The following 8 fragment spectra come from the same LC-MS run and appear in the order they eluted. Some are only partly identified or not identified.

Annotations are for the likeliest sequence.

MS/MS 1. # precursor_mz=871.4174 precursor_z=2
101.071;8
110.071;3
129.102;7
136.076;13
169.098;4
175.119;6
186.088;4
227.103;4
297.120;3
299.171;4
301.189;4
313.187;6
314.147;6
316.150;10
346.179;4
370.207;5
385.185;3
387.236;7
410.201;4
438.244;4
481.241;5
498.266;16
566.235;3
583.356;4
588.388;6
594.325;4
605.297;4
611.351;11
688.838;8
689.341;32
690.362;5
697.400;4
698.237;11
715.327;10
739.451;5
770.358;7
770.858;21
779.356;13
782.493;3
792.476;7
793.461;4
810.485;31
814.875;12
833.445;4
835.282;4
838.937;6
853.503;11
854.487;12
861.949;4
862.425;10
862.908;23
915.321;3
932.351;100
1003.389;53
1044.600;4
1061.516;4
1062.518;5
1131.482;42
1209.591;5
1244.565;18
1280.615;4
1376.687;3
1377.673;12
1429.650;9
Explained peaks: nothing assigned
Potential peptides: unidentified
Neutral mass: 1740.820 Da

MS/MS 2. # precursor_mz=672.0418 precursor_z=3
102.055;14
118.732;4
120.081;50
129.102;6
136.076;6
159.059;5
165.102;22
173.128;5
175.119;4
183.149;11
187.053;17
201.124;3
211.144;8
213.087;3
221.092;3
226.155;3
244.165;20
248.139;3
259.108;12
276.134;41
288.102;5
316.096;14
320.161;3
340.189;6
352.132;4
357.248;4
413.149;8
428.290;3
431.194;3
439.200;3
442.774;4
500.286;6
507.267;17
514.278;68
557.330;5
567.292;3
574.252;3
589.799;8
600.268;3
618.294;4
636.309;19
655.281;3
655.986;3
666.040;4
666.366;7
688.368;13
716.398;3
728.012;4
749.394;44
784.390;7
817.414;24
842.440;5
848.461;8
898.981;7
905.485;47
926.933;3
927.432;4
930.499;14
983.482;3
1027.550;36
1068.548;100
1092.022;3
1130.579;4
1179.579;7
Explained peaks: nothing assigned
Potential peptides: none found
Neutral mass: 2013.104 Da
Seems to contain ions of: FQYGVLEGQFR/2 at m/z 672.34, with 175.119 y1 | 276.134 b2 | 439.200 b3 | 507.267 y4 | 636.309 y5 | 749.394 y6 | 848.461 y7 | 905.485 y8 | 1068.548 y9

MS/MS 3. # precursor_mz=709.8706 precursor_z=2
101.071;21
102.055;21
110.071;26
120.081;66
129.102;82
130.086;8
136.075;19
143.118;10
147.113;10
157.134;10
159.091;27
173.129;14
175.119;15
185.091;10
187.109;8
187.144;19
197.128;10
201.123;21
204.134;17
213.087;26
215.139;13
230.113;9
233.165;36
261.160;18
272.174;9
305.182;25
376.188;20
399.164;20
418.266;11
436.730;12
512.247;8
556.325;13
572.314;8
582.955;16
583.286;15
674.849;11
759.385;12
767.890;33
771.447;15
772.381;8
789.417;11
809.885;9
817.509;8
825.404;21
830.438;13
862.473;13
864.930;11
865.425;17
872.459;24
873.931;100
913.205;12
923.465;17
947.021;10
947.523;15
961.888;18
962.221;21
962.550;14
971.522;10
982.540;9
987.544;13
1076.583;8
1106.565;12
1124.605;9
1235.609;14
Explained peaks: nothing assigned
Potential peptides: unidentified
Neutral mass: 1417.727 Da

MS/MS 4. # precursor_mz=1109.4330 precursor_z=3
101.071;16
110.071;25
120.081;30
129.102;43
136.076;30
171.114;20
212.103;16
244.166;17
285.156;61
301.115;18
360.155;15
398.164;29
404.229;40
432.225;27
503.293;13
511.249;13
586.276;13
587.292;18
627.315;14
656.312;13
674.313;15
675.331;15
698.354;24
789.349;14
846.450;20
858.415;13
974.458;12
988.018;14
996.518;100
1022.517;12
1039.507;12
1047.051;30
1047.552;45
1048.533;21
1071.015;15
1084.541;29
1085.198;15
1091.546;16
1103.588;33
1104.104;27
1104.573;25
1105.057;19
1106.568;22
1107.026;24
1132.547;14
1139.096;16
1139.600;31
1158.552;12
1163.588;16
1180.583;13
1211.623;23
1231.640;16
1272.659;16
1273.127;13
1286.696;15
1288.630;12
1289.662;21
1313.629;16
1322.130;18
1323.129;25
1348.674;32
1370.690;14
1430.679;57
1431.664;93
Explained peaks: nothing assigned
Potential peptides: no confident match
Neutral mass: 3325.277 Da

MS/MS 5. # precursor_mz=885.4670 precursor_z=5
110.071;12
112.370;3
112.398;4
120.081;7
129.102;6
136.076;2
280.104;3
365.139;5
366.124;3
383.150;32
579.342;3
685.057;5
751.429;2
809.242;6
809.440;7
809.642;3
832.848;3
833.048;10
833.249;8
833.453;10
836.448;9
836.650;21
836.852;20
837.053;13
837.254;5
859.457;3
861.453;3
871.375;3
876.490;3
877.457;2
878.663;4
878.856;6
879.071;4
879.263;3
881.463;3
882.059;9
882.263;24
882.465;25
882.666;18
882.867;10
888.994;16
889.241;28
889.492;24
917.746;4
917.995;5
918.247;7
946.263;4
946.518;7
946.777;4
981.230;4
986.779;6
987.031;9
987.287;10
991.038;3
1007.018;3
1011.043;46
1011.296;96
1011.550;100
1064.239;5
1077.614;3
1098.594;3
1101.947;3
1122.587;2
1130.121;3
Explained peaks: 579.342 y10++ | 685.057 y18+++ | 836.448 y36^5 | 383.150 b3 | 871.375 b7 | 365.139 b3-H2O | 366.124 b3-NH3 | 882.059 precursor-NH3^5 | 110.071 immonium H | 120.081 immonium F | 136.076 immonium Y | 836.650 y36^5 isotope | 836.852 y36^5 2nd isotope | 837.053 y36^5 3rd isotope | 882.263 precursor-NH3^5 isotope | 882.465 precursor-NH3^5 2nd isotope | 882.666 precursor-NH3^5 3rd isotope
Potential peptides:
1) MNHPYLDPSFLVSWSRLTPEAIRPDITEAISRAKENIR, probability 60%
Neutral mass: 4422.299 Da

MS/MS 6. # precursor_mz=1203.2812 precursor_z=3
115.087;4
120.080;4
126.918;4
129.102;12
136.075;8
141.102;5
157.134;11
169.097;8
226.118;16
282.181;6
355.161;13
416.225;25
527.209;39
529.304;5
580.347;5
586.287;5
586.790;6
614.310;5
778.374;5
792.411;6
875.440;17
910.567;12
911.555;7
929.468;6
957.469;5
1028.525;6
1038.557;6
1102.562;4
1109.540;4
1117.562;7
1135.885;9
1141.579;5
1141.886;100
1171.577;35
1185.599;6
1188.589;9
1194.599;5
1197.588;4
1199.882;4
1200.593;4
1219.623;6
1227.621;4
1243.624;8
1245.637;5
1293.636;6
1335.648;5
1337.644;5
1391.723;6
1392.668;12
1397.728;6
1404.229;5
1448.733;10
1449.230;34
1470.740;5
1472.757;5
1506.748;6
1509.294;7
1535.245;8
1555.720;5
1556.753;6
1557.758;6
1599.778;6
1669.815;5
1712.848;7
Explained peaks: nothing assigned
Potential peptides: no reliable match
Neutral mass: 3606.822 Da

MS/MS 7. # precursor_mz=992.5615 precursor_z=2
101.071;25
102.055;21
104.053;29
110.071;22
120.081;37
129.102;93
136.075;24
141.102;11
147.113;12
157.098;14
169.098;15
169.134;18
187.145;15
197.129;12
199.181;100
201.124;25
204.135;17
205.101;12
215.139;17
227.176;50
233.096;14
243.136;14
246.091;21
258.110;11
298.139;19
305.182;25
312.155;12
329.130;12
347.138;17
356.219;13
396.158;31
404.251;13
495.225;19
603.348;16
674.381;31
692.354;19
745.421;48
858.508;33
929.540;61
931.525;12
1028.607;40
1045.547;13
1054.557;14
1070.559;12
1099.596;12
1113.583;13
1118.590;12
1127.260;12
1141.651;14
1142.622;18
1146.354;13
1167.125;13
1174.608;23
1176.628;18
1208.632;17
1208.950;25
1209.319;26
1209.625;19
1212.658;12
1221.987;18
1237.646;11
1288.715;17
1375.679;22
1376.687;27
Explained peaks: nothing assigned
Potential peptides: unassigned
Neutral mass: 1983.108 Da

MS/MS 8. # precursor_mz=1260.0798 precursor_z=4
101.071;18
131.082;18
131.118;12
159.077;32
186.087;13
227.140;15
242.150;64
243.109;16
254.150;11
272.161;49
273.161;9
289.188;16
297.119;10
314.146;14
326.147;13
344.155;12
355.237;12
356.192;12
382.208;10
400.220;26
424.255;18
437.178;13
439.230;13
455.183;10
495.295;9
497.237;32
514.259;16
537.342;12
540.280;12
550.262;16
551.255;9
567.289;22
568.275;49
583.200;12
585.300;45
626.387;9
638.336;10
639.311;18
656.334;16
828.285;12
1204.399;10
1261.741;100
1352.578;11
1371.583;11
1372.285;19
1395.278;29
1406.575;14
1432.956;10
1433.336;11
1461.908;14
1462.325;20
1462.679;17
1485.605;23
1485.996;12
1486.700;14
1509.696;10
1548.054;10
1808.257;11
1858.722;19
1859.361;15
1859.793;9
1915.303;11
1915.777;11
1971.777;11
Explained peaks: nothing assigned
Potential peptides: no confident match
Neutral mass: 5036.290 Da

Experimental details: Species sampled: Akkermansia muciniphila ATCC BAA-835. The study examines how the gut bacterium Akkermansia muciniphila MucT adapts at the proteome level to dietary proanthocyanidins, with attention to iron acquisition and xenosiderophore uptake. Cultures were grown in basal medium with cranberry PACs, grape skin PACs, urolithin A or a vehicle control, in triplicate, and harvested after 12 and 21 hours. Sample conditions: strain: MucT (ATCC BAA-835); material: cells; medium: basal medium; treatment: vehicle control; time: 21 h. Enzyme: trypsin. MS/MS on Orbitrap Exploris 480, fragmentation by HCD.